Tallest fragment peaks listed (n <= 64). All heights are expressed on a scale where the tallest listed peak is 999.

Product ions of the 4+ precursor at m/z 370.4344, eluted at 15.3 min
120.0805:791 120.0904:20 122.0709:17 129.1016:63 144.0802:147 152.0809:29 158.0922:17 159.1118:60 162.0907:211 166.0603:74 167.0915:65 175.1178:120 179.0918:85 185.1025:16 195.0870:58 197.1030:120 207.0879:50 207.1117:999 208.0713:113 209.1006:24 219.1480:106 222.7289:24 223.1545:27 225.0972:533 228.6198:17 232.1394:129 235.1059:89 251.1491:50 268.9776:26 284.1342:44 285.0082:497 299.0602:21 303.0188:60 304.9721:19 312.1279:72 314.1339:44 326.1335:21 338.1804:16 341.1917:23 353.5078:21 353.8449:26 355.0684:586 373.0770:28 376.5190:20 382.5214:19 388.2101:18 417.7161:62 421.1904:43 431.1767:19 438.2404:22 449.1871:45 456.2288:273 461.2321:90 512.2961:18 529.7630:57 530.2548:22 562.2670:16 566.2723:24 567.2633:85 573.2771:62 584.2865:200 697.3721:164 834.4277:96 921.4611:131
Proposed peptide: SFVSHSHLQSHGR (prob. 0.99)
Precursor error: -6.0 ppm
Share of listed intensity explained: 65%
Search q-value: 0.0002
From protein: Predicted gene 6871 (Gm6871, L7N248)
Position in protein: 414-426
Taxon: Mus musculus
Measured neutral mass: 1477.708 Da
Stretches of unproven order: S1-F2
Peak assignments:
mz,ion
175.12,y1
232.14,y2
185.10,y3^2+
456.23,y4
228.62,y4^2+
584.29,y5
697.37,y6
834.43,y7
417.72,y7^2+
921.46,y8
461.23,y8^2+
529.76,y9^2+
353.51,y9^3+
573.28,y10^2+
382.52,y10^3+
235.11,b2
158.09,y1-17
566.27,y5-18
567.26,y5-17
284.13,y5-17^2+
207.11,a2
167.09,internal-HG-28
195.09,internal-HG
197.10,internal-SH-28
207.09,internal-SH-18
223.15,internal-HL-28
225.10,internal-SH
251.15,internal-HL
312.13,internal-SHS
338.18,internal-SHL
449.19,internal-SHSH
120.08,imm. F
353.84,y9^3+ M+1

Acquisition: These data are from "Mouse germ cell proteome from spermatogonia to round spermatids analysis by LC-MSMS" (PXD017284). Sample: Mus musculus. Peptides were produced with trypsin as the protease. The instrument was Q Exactive HF, and the fragmentation method was HCD.